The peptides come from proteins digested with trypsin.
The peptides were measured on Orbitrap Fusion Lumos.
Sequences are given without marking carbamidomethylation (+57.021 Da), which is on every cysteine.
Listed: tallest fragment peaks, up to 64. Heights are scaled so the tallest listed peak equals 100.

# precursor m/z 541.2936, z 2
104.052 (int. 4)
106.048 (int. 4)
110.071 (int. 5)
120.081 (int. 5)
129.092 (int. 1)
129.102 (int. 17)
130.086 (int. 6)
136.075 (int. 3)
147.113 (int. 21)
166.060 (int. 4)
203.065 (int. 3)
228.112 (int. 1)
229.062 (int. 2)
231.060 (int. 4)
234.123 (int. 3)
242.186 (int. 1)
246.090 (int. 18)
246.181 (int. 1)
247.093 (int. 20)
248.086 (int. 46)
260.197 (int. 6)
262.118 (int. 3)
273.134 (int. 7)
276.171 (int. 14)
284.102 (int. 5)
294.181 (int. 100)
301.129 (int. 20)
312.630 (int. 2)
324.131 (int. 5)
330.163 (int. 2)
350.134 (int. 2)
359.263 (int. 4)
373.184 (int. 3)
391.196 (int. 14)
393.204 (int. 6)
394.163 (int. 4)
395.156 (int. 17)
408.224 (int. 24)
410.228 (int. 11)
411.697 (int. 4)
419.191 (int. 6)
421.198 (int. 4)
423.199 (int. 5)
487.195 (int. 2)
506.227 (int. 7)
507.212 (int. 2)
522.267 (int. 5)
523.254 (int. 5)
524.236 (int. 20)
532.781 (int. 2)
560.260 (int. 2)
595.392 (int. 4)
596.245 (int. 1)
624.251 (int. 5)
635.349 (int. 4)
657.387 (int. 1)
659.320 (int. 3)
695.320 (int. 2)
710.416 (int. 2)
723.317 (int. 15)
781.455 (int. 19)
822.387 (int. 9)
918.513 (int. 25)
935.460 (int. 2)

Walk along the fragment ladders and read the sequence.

A precursor at m/z 541.2936 with charge 2+ means a neutral mass of 1080.573 Da.

Take water plus a proton (19.018) as the start and read the y series from the C-terminus:
y1 147.113: +128.095 = K
y2 260.197: +113.084 = L/I
y3 359.263: +99.066 = V
y5 595.392: +236.129 = a gap that may be H + V (this step gives no order)
y6 710.416: +115.024 = D
y7 781.455: +71.039 = A
y8 918.513: +137.058 = H
Gap between the last y ion and the whole peptide (MH+): 163.07 = Y

Beginning at a proton (1.007), read the b ions from the N-terminus:
b2 301.129: +300.122 = a gap that may be H + Y, or N + W (this step gives no order)
b ion 487.195: +186.066 = a gap that may be W, or A + D, or E + G (this step gives no order)
b ion 624.251: +137.056 = H
b ion 723.317: +99.066 = V
b ion 822.387: +99.070 = V
From: last b ion; to: whole peptide (MH+ - H2O); difference: 241.18 = a gap that may be K + L/I (this step gives no order)

The matched peptide reads YHADHVVLK and has a calculated mass of 1080.572 Da. Note that the steps do not separate L from I.

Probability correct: 0.99
Assigned peaks: 110.07 imm. H; 129.10 y1-H2O; 130.09 y1-NH3; 136.08 imm. Y; 147.11 y1; 242.19 y2-H2O; 260.20 y2; 273.13 a2; 301.13 b2; 312.63 b5++; 324.13 internal HAD; 359.26 y3; 411.70 b7++; 423.20 internal ADHV; 487.20 b4; 532.78 prec-NH3++; 595.39 y5; 624.25 b5; 695.32 a6; 710.42 y6; 723.32 b6; 781.46 y7; 822.39 b7; 918.51 y8